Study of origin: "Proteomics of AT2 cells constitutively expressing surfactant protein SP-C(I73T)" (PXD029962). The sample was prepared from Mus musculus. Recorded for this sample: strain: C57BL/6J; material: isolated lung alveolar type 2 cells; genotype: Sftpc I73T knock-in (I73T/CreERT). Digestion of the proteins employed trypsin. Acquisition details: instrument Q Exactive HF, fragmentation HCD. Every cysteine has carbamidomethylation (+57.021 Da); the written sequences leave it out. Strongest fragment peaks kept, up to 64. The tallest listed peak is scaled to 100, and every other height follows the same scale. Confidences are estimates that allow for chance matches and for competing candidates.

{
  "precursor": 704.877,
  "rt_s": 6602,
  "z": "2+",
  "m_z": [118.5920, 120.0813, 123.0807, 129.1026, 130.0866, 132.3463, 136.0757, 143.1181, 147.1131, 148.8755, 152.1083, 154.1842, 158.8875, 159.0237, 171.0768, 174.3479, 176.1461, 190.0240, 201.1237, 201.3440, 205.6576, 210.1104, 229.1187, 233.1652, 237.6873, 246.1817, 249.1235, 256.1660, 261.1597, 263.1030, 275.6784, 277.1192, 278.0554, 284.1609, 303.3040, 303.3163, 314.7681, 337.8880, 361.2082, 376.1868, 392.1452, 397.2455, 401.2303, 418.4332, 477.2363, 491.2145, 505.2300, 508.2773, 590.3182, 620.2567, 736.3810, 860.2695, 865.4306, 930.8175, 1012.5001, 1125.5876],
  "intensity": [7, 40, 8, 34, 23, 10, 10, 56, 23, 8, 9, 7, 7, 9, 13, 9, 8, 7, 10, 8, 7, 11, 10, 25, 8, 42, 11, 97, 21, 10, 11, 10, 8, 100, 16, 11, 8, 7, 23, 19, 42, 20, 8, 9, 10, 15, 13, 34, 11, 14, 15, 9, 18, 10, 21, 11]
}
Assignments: y(1) +K 147.1131, y(2) +V 246.1817, y(3) +D 361.2082, y(4) +F 508.2773, y(7) +EDI 865.4306, y(8) +F 1012.5001, y(9) +L 1125.5876, b(2) +[Acetyl]-AG 171.0768, b(3) +I 284.1609, b(4) +L 397.2455, y(1)-H2O 129.1026, y(1)-NH3 130.0866, a(3) 256.1660, DI-CO internal 201.1237, DI internal 229.1187, LF-CO internal 233.1652, FE-CO internal 249.1235, LF internal 261.1597, FD internal 263.1030, FE internal 277.1192, DIF internal 376.1868, FED internal 392.1452, DIFD internal 491.2145, LFED internal 505.2300, Imm-F 120.0813
Candidates, best first: {"[Acetyl]-AGILFEDIFDVK": 0.99}
Modified residues: acetylation on the N-terminus
Chemical formula: C67H101N13O20
Intensity explained: 67%
Bonds covered: 8 of 11
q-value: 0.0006
Protein match: DNA-directed RNA polymerases I, II, and III subunit RPABC3 (Polr2h, Q923G2)
Location: 2-13
Species: Mus musculus
Measured neutral mass: 1407.739 Da